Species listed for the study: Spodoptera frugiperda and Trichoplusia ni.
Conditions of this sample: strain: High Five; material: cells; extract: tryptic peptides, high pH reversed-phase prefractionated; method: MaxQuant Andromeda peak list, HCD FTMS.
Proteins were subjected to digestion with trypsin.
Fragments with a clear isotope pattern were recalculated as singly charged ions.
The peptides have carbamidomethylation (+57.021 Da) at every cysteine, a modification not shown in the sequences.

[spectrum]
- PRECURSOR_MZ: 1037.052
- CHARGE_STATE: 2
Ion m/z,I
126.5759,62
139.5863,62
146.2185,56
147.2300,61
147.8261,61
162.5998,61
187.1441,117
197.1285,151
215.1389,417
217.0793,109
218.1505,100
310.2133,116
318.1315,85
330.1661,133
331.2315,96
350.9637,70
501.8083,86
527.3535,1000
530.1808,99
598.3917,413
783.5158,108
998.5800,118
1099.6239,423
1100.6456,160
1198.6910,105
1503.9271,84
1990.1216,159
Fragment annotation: 527.35 is y5+, 1099.62 is y11+, 215.14 is b2+, 598.39 is y6+, 197.13 is b2-H2O+, 330.17 is internal TLD, 998.58 is y10+, 187.14 is a2+, 310.21 is b3-H2O+, 217.08 is internal DT, 1198.69 is y12+, 218.15 is y2+, 331.23 is y3+
Shortlist:
#1 LTLDTSEDVTTDAIAPVIAK | fairly high
Elemental formula: C90H153N21O34
Theoretical neutral mass: 2072.0889 Da
Explained intensity: 73%
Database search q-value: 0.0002
Organism: Trichoplusia ni
Neutral mass: 2072.089 Da
Residues the ladder does not order: L1-T2, L3-D8, T11-I14, P16-V17, A19-K20